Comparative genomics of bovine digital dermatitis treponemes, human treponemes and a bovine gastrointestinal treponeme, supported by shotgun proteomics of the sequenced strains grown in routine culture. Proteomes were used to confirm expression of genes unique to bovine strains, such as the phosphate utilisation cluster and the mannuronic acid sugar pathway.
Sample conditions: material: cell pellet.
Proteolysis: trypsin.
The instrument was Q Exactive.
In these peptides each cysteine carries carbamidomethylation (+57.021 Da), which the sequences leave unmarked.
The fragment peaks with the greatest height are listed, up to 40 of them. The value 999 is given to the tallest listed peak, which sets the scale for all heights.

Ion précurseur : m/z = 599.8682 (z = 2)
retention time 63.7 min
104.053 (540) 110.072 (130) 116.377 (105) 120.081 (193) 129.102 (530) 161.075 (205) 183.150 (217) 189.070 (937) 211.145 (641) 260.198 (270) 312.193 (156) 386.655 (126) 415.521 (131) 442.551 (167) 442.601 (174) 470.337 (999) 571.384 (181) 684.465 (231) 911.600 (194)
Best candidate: MGVGGLITPLIK
Reliability: very strong
Other candidates: none
Molecular formula: C55H99N13O14S | Precursor mass error: +5.3 ppm | Explained intensity: 83% | Bonds covered: 6 of 11 | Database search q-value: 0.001 | Protein: Sodium/glutamate symporter (HMPREF9195_01427, A0AA87NRC1) | Peptide ends: one end was not made by the enzyme
Explained peaks: y2 = 260.198; y4 = 470.337; y5 = 571.384; y6 = 684.465; y9 = 911.600; b2 = 189.070; y1-H2O = 129.102; a2 = 161.075; int PL-CO = 183.150; int PL = 211.145; int ITP = 312.193; imm M = 104.053